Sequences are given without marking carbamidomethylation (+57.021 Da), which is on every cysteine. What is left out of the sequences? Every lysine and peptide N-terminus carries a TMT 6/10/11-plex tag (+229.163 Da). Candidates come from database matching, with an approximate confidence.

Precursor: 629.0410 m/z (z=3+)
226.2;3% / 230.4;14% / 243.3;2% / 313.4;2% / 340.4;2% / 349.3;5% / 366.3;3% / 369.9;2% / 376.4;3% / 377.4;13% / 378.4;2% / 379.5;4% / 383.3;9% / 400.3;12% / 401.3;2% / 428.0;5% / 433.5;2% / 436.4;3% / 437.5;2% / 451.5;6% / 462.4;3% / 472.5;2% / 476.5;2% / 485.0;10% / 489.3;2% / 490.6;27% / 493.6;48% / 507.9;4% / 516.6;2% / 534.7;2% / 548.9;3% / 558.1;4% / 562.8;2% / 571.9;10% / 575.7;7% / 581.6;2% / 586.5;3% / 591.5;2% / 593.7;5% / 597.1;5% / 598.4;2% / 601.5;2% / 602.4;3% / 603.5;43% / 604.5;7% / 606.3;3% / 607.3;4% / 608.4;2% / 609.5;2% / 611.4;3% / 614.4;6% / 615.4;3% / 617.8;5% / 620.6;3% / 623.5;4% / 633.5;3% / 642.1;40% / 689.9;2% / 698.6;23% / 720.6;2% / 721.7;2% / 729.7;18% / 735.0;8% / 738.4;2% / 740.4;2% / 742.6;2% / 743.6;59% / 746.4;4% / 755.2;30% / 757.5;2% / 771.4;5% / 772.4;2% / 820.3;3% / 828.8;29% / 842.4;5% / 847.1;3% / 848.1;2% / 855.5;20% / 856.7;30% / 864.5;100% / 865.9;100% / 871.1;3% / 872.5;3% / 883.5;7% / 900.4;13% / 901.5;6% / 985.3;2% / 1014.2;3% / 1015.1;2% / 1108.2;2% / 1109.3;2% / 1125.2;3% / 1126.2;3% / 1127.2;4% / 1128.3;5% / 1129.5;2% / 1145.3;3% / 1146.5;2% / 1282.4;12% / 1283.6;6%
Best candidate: FLLPAENNKPQR - 0.99
Cleavages seen: 7 of 11 | Taxon: Homo sapiens
Ions assigned: {"400.3": "y3 +PQR", "493.6": "y6^2 +NNK", "558.1": "y7^2 +E", "642.1": "y9^2 +PA", "698.6": "y10^2 +L", "755.2": "y11^2 +L", "377.4": "b1 +F", "490.6": "b2 +L", "603.5": "b3 +L", "900.4": "b6 +PAE", "507.9": "b7^2 +N", "743.6": "b9^2 +NK", "383.3": "y3-NH3", "485.0": "y6-NH3^2", "349.3": "a1", "462.4": "a2", "378.4": "b1 13C", "401.3": "y3 13C", "604.5": "b3 13C", "901.5": "b6 13C"}

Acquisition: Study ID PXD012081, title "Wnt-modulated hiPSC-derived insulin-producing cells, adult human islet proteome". Sample source (organism): Homo sapiens. Conditions of this sample: run type: fraction series; material: hiPSC-derived pancreatic endocrine cells and adult pancreatic islets (mixed in TMT pool); extract: basic pH reversed-phase peptide fraction. Proteins were digested with trypsin. MS instrument: Orbitrap Fusion | fragmentation: CID. Fragment masses are of low resolution, good to about 0.5 m/z.